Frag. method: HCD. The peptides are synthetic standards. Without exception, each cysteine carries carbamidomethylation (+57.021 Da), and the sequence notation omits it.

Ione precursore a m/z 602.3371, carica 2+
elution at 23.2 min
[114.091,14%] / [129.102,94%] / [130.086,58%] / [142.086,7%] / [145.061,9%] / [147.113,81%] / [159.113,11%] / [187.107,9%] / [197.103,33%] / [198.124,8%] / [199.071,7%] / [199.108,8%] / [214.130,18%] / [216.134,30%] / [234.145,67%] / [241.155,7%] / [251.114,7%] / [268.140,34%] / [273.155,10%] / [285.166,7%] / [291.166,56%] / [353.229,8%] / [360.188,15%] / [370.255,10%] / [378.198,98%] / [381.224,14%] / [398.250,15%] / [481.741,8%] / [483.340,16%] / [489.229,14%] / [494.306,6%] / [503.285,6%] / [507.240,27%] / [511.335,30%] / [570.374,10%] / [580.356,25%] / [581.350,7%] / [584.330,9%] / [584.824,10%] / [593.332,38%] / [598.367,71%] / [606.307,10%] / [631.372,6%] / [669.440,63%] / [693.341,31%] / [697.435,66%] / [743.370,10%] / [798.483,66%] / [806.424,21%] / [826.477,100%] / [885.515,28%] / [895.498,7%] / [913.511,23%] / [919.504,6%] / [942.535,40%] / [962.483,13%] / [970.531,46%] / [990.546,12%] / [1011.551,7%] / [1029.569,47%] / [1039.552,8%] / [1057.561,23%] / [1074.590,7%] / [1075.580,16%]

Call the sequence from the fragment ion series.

Precursor at m/z 602.3371 and 2+, hence neutral mass 1202.660 Da.

y ions in order from the C-terminus, measured from water plus a proton (19.018):
y1 147.113: +128.095 = K
y2 234.145: +87.032 = S
y3 291.166: +57.021 = G
y4 378.198: +87.032 = S
y5 507.240: +129.042 = E
y6 606.307: +99.067 = V
y7 693.341: +87.034 = S
y8 806.424: +113.083 = L/I
y9 919.504: +113.080 = L/I
y10 990.546: +71.042 = A
Last y -> MH+ (whole peptide): 213.12 = tentatively G + R, or N + V, order unknown

From the N-terminus, the b series, with one proton (1.007) as its origin:
b2 214.130: +213.123 = tentatively G + R, or N + V, order unknown
b3 285.166: +71.036 = A
b4 398.250: +113.084 = L/I
b5 511.335: +113.085 = L/I
b6 598.367: +87.032 = S
b7 697.435: +99.068 = V
b8 826.477: +129.042 = E
b9 913.511: +87.034 = S
b10 970.531: +57.020 = G
b11 1057.561: +87.030 = S
MH+ - H2O - last b ion: 128.10 = K

Sequence with mass gaps: [gap 213.123]ALLSVESGSK. Read L as L or I.

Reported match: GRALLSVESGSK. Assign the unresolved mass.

The gap of 213.123 is GR, calculated 213.123.
Its calculated mass is 1202.662 Da, and the precursor gives 1202.660.

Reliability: 0.99
Fragment assignments:
147.113  y1
234.145  y2
291.166  y3
378.198  y4
507.240  y5
606.307  y6
693.341  y7
806.424  y8
919.504  y9
990.546  y10
214.130  b2
285.166  b3
398.250  b4
511.335  b5
598.367  b6
697.435  b7
826.477  b8
913.511  b9
970.531  b10
1057.561  b11
129.102  y1-H2O
130.086  y1-NH3
216.134  y2-H2O
273.155  y3-H2O
360.188  y4-H2O
489.229  y5-H2O
197.103  b2-NH3
268.140  b3-NH3
381.224  b4-NH3
494.306  b5-NH3
580.356  b6-H2O
895.498  b9-H2O
1039.552  b11-H2O
370.255  a4
483.340  a5
570.374  a6
669.440  a7
798.483  a8
885.515  a9
942.535  a10
1029.569  a11
593.332  prec-H2O^2
145.061  internal SG
159.113  internal SV-CO
187.107  internal SV